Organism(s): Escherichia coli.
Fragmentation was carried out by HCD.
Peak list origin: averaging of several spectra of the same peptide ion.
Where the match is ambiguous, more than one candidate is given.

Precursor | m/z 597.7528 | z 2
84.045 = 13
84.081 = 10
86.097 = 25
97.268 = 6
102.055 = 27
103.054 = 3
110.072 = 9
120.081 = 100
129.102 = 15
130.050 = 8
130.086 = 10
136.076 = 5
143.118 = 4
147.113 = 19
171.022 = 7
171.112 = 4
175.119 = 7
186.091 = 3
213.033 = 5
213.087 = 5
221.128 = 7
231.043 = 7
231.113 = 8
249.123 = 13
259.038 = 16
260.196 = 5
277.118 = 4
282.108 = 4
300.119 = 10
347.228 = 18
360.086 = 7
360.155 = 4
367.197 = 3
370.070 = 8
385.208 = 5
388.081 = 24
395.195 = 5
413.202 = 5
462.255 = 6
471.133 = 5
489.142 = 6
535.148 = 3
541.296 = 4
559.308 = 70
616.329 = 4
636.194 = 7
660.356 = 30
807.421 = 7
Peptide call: C[+39.9949]DEFTPDSLK
Estimated probability: 99%
Share of listed intensity explained: 84%
Cleavages seen: 8 of 9
Protein match: Uncharacterized Nudix hydrolase YfcD (yfcD, P65556)
Protein's organism: Escherichia coli
Stretches of unproven order: C1-D2
Marked peaks:
* 120.081 = imm F
* 559.308 = y5
* 660.356 = y6
* 102.055 = imm E
* 86.097 = imm L/I
* 388.081 = b3
* 147.113 = y1
* 347.228 = y3
* 259.038 = b2
* 129.102 = y1-H2O
* 249.123 = int FT
* 84.045 = imm E-H2O
* 300.119 = int PDS
* 84.081 = imm K-NH3
* 130.086 = y1-NH3
* 370.070 = b3-H2O
* 231.113 = int FT-H2O
* 807.421 = y7
* 636.194 = b5
* 231.043 = a2
* 221.128 = int FT-CO
* 360.086 = a3
* 462.255 = y4
* 413.202 = int PDSL
* 260.196 = y2
* 213.087 = int PD
* 541.296 = y5-H2O
* 277.118 = int EF
* 282.108 = int PDS-H2O
* 535.148 = b4